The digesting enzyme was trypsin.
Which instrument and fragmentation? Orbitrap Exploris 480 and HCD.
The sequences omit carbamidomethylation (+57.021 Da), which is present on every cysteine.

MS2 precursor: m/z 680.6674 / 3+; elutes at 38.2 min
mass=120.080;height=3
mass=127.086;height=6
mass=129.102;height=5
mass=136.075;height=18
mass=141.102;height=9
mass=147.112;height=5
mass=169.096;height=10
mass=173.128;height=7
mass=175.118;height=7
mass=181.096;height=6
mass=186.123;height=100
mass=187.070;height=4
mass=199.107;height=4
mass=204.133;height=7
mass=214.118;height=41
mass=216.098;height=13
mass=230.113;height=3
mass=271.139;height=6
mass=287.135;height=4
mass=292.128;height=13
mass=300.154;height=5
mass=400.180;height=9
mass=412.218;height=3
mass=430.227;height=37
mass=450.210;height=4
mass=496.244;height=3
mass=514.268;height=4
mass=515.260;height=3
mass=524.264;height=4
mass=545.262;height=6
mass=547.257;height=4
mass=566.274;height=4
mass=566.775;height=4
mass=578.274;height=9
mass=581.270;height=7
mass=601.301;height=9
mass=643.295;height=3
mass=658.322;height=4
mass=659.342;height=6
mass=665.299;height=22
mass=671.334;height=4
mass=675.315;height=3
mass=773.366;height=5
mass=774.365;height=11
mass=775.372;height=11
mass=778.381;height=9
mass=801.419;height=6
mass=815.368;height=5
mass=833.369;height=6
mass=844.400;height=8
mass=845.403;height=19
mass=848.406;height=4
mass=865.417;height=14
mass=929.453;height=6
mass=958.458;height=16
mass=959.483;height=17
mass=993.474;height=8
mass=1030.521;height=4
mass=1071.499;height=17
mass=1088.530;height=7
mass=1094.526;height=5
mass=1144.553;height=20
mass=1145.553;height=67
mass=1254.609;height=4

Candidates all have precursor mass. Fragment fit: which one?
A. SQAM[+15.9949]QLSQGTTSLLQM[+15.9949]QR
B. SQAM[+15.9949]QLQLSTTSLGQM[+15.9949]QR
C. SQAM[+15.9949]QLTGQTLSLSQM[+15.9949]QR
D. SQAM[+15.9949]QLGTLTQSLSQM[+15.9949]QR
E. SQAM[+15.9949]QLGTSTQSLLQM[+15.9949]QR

D
For the b and y ions, the match counts are 6 for A, 6 for B, 10 for C, 12 for D and 7 for E.

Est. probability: 99%
Fragment annotation: y5+ at 665.299 | y7+ at 865.417 | b2+ at 216.098 | y6+ at 778.381 | y4+ at 578.274 | y5-CH4SO+ at 601.301 | y8+ at 993.474 | y1+ at 175.118 | b9-NH3+ at 929.453 | y7-CH4SO+ at 801.419 | b8+ at 833.369 | b8-H2O+ at 815.368 | y9+ at 1094.526 | y7-NH3+ at 848.406 | y3+ at 450.210 | b3+ at 287.135 | y9-CH4SO+ at 1030.521 | y4-CH4SO+ at 514.268 | b6+ at 675.315